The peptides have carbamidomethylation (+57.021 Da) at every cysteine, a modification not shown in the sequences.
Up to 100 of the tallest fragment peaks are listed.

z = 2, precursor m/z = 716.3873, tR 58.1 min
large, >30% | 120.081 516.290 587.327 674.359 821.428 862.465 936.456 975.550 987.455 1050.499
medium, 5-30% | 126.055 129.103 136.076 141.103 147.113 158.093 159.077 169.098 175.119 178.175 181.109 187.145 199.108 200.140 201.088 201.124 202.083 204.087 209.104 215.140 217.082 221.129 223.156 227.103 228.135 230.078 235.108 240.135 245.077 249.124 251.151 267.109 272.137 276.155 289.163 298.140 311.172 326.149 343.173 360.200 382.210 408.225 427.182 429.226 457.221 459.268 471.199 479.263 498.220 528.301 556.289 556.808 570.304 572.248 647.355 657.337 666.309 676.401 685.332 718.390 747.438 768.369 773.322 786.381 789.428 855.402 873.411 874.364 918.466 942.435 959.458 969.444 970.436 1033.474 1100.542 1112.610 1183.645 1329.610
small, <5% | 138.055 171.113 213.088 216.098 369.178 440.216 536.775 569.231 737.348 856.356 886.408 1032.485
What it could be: {"TFAHLDATTVLSR": "confident, 99%"}
Modified residues: none
Formula: C63H102N18O20
Calculated mass: 1430.7518 Da
Precursor mass error: +5.8 ppm
Share of listed intensity explained: 23%
Bond coverage: 7 of 12
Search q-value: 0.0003
Measured neutral mass: 1430.760 Da
Residues whose order the peaks leave open: T1-F2, T8-S12
Peak identities:
| m/z | ion |
|---|---|
| 862.465 | y8 |
| 120.081 | imm. F |
| 975.550 | y9 |
| 175.119 | y1 |
| 685.332 | b6 |
| 747.438 | y7 |
| 556.808 | y10++ |
| 221.129 | a2 |
| 457.221 | b4 |
| 1112.610 | y10 |
| 429.226 | a4 |
| 657.337 | a6 |
| 249.124 | b2 |
| 1183.645 | y11 |
| 343.173 | b6++ |
| 158.093 | y1-NH3 |
| 570.304 | b5 |
| 676.401 | y6 |

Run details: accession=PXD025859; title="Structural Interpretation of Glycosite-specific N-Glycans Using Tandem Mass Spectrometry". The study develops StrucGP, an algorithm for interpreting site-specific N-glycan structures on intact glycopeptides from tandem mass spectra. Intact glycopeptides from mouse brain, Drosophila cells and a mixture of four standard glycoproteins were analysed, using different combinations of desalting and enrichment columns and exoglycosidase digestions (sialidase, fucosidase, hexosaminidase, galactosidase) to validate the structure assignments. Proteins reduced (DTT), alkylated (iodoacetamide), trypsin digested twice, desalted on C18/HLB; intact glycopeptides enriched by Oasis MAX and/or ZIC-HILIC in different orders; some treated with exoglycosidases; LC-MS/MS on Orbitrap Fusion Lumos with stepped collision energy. Conditions of this sample: organism: Mus musculus; material: brain; treatment: sialidase. Digested with trypsin. The peptide ions were fragmented by HCD; the mass spectrometer was Orbitrap Fusion Lumos.